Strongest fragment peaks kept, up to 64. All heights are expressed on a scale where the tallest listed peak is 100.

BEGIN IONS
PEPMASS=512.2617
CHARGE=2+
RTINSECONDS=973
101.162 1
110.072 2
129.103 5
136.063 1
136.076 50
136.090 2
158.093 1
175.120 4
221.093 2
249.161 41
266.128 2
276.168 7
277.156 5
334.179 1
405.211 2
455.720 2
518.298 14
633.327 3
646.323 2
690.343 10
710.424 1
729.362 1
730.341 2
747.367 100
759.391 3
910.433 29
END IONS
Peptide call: LYGGDLETR (99%)
Modifications: none
Elemental formula: C44H70N12O16
Precursor mass error: +5.4 ppm
Share of listed intensity explained: 94%
Cleavages seen: 8 of 8
Measured neutral mass: 1022.509 Da
Residues the ladder does not order: none
Assigned peaks: imm(Y) = 136.076 | y1-NH3+ = 158.093 | y1+ = 175.120 | internal YG = 221.093 | a2+ = 249.161 | y2+ = 276.168 | b2+ = 277.156 | b3+ = 334.179 | y3+ = 405.211 | y8++ = 455.720 | y4+ = 518.298 | y5+ = 633.327 | y6+ = 690.343 | y7-H2O+ = 729.362 | b7-H2O+ = 730.341 | y7+ = 747.367 | y8+ = 910.433

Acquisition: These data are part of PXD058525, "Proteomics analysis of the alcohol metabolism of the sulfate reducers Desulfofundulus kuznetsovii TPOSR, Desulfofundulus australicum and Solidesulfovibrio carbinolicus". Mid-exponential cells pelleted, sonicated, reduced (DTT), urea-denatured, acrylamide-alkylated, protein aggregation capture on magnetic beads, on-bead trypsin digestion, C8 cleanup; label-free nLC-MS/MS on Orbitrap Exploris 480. Recorded for this sample: material: cells; genotype: wild type; treatment: electron donor: ethanol; dose: 20 mM; medium: sulfate basal medium with cobalt and vitamin B12; time: mid-exponential phase. Digestion: trypsin. Acquisition: HCD on Orbitrap Exploris 480.